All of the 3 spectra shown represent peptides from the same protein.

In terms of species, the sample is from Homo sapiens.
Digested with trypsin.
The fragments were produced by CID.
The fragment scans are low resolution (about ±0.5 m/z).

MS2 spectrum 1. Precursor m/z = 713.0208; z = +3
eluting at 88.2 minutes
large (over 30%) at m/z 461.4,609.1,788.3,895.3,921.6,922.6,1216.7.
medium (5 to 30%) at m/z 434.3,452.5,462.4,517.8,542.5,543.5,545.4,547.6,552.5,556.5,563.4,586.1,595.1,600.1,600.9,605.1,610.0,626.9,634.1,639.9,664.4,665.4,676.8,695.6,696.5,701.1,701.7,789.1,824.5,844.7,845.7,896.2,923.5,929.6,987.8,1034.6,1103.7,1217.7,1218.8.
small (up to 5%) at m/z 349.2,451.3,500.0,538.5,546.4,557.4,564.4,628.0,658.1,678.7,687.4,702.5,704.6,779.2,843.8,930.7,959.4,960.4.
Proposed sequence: YGQTIRPIC[Propionamide]LPC[Carbamidomethyl]TEGTTR, 0.90
Peak assignments:
ion	m/z
b_3	349.2
y_4	434.3
y_8++	461.4
y_9++	517.8
b_9-H2O++	543.5
b_9++	552.5
b_10-H2O++	600.1
y_10++	605.1
b_10++	609.1
y_16+++	639.9
y_6	664.4
y_6 iso1	665.4
y_13++ or b_13++	788.3
y_7	824.5
y_14++	844.7
y_15++	895.3
y_8	921.6
y_8 iso1	922.6
b_8	929.6
b_8 iso1	930.7
y_17++	987.8
y_9	1034.6
b_9	1103.7
b_10	1216.7
b_10 iso1	1217.7

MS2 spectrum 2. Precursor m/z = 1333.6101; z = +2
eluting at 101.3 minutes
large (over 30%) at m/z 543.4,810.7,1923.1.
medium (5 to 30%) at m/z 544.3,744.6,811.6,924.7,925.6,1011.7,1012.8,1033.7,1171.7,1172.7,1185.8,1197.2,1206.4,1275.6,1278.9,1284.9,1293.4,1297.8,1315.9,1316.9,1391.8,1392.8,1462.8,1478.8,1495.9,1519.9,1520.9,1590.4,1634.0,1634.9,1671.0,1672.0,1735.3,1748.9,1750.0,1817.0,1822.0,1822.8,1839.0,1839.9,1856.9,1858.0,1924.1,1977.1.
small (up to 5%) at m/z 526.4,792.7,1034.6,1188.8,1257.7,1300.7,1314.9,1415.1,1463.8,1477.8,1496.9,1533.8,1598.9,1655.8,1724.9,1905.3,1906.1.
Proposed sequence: WSGQTAIC[Propionamide]DNGAGYC[Carbamidomethyl]SNPGIPIGTR, 0.90
Peak assignments:
ion	m/z
y_5-NH3	526.4
b_5-NH3 or y_5	543.4
b_7	744.6
y_8-H2O	792.7
y_8	810.7
y_8 iso1	811.6
y_9	924.7
y_9 iso1	925.6
y_10	1011.7
y_10 iso1	1012.8
b_9	1033.7
b_9 iso1	1034.6
y_11	1171.7
y_11 iso1	1172.7
y_23++	1197.2
b_12-H2O	1257.7
b_12	1275.6
b_13-H2O	1314.9
y_13	1391.8
y_13 iso1	1392.8
y_14	1462.8
y_14 iso1	1463.8
b_14-H2O	1477.8
b_14-NH3	1478.8
b_14	1495.9
b_14 iso1	1496.9
y_15	1519.9
y_15 iso1	1520.9
y_16	1634.0
y_16 iso1	1634.9
b_15	1655.8
b_16-H2O	1724.9
y_17	1748.9
y_17 iso1	1750.0
b_17-H2O	1839.0
b_17-NH3	1839.9
b_17	1856.9
b_17 iso1	1858.0
y_18	1923.1
y_18 iso1	1924.1

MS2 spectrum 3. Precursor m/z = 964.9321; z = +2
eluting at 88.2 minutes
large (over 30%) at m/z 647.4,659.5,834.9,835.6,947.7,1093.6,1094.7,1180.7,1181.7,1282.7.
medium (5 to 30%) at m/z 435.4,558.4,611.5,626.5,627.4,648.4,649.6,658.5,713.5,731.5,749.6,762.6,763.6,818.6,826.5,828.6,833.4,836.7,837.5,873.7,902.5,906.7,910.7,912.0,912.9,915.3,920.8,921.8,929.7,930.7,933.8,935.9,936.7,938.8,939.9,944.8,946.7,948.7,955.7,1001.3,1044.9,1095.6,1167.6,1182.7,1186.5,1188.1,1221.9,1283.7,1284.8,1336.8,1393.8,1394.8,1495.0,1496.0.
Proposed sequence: FLC[Propionamide]TGGVSPYADPNTC[Carbamidomethyl]R, 0.90
Peak assignments:
ion	m/z
b_3	435.4
y_5	647.4
y_5 iso1	648.4
b_7-H2O	731.5
b_7	749.6
y_6	762.6
y_6 iso1	763.6
b_8-H2O	818.6
y_7	833.4
y_15++	834.9
y_9	1093.6
y_9 iso1	1094.7
b_11	1167.6
y_10	1180.7
y_10 iso1	1181.7
b_12	1282.7
b_12 iso1	1283.7
y_12	1336.8
y_13	1393.8
y_13 iso1	1394.8
y_14	1495.0
y_14 iso1	1496.0

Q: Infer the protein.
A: Complement factor B (CFB, P00751).

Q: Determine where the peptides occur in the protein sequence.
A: WSGQTAICDNGAGYCSNPGIPIGTR (151-175), YGQTIRPICLPCTEGTTR (588-605), FLCTGGVSPYADPNTCR (680-696).

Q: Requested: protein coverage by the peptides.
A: They cover 8% of the protein, 60 of its 764 residues.